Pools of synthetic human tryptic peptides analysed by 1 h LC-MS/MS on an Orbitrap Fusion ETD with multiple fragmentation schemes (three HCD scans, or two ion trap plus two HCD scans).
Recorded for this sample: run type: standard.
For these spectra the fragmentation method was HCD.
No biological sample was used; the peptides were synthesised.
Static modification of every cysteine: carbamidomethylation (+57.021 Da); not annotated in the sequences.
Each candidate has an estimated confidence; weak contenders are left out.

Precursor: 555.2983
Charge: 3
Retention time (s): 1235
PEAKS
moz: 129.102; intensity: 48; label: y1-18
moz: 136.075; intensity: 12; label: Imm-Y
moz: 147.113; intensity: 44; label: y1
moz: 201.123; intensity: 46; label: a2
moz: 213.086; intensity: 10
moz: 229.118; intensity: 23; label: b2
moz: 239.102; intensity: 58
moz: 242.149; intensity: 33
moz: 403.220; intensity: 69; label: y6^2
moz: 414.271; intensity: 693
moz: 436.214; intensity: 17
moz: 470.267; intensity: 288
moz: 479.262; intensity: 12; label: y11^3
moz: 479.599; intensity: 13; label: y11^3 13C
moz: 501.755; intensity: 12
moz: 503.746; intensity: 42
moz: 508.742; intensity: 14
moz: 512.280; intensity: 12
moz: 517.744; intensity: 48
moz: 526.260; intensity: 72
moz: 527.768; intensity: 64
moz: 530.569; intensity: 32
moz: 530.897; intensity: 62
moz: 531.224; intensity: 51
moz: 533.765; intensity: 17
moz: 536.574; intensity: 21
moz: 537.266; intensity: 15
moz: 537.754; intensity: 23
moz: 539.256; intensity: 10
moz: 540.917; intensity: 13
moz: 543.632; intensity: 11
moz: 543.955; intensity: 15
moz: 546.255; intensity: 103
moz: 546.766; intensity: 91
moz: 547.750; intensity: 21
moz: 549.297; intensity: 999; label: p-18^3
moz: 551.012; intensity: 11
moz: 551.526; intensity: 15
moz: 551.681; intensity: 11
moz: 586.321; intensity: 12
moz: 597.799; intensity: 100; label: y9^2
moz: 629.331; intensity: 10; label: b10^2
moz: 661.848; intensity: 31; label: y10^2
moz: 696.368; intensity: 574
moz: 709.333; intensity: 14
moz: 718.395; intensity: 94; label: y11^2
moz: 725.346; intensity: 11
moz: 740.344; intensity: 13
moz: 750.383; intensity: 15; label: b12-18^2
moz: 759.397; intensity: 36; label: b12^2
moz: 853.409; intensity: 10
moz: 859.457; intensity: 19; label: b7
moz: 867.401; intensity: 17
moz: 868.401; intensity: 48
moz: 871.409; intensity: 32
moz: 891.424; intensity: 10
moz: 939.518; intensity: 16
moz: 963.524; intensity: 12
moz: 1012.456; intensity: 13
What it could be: {"EVLKPYENRQPYK": 0.99}
Mods: none | Chemical formula: C76H118N20O22 | Error: +0.1 ppm | Matched intensity: 37% | Observed mass: 1662.873 Da